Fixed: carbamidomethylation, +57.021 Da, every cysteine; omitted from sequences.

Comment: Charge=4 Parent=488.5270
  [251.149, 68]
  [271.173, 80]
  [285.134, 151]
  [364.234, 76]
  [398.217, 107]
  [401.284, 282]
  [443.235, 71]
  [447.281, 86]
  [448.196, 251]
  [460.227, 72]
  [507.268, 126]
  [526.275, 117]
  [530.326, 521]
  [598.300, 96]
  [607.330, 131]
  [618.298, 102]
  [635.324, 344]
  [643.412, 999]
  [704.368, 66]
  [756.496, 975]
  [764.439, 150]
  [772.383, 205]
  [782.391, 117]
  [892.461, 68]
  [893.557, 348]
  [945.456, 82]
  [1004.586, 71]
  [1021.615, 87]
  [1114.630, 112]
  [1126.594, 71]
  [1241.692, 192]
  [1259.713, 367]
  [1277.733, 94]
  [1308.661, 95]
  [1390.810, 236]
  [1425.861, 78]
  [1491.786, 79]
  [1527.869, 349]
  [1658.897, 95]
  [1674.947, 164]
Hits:
* LYFHLQQQHLIELIR | very strong
Modified residues: none
Matched intensity: 76%
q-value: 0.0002
Protein's organism: Mus musculus
Termini: one end was not made by the enzyme
Order taken from the database: L1-Y2, L13-R15
Peak identities: y3 = 401.284; y4 = 530.326; y5 = 643.412; y6 = 756.496; y7 = 893.557; y7^2 = 447.281; y8 = 1021.615; y10 = 1277.733; y11 = 1390.810; y12 = 1527.869; y12^2 = 764.439; y13 = 1674.947; b9^2 = 598.300; b10 = 1308.661; y2-17 = 271.173; y8-17 = 1004.586; y10-18 = 1259.713; internal HL = 251.149; internal FH = 285.134; internal HLI = 364.234; internal FHL = 398.217; internal YFH = 448.196; internal HLQQ = 507.268; internal FHLQ = 526.275

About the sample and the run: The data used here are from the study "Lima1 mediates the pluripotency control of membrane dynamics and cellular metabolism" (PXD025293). Organism of origin: Mus musculus. The sample: treatment: proximity-dependent biotinylation of Lima1 interactors; extract: anti-biotin antibody enrichment of biotinylated peptides. Digestion: trypsin. The peptides were measured on timsTOF Pro. Fragment peaks have been charge-reduced to 1+ wherever their charge could be determined.